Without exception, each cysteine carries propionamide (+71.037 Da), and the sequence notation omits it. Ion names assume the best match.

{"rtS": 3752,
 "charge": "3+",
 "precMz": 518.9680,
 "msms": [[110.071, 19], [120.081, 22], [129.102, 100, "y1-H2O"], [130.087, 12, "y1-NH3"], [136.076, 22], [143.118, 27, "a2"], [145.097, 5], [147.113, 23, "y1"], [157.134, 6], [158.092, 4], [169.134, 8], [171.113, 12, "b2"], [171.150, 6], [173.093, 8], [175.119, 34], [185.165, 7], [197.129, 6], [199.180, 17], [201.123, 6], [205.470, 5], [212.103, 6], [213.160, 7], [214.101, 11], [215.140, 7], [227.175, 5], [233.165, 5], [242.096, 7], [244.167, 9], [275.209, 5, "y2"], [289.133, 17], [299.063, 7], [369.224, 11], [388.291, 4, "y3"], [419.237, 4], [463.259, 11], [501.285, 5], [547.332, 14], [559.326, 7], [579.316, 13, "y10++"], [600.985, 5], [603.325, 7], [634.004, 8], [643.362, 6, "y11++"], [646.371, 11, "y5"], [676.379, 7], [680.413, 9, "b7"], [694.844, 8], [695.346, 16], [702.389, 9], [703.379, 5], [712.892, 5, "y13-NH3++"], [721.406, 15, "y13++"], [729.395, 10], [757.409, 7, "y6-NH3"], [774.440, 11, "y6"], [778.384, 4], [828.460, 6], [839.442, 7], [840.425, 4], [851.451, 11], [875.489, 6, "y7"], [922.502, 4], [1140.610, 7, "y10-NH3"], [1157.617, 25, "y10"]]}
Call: LGVKPNATQEELKK, secure
Modified residues: none | Calculated monoisotopic mass: 1553.8777 Da | Error: +2.9 ppm | Backbone bonds with an ion: 10 of 13 | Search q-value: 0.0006 | Termini: one end was not made by the enzyme | Order not fixed by the main ion series: P5-A7

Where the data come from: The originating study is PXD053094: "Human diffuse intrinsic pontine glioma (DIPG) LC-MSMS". The sample originates from Homo sapiens. Sample conditions: material: anti-Flag immunoprecipitate from whole-cell lysate; extract: Flag affinity pull-down, SDS-PAGE gel bands. Peptides were produced with trypsin as the protease. Instrument: Q Exactive HF, HCD.